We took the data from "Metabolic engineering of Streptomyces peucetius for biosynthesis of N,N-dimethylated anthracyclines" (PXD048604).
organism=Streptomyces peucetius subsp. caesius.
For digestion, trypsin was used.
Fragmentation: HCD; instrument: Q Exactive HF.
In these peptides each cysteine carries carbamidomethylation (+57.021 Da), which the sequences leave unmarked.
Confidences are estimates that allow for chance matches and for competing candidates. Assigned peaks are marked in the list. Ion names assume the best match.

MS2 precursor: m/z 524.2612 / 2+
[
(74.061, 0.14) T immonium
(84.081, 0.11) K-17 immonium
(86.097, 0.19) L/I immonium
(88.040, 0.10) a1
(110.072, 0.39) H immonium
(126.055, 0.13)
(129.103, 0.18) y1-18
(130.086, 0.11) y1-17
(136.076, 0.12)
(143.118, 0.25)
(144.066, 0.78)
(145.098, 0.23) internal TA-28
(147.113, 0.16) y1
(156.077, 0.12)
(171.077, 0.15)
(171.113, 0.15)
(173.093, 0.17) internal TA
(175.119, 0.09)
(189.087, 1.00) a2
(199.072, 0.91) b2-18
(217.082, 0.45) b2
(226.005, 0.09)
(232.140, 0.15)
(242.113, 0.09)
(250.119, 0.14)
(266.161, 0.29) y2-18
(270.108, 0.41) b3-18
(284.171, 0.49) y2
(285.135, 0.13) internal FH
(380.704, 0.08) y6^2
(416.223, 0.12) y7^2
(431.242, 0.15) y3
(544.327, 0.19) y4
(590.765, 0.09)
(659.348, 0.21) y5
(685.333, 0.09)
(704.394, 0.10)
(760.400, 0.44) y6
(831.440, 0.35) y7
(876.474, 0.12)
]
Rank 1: DTATDLFHK 0.99
PTMs: none; Elemental formula: C46H70N12O16; Calculated mass: 1046.5033 Da; Precursor mass error: +4.4 ppm; Intensity explained: 73%; Residues the ladder does not order: D1-T2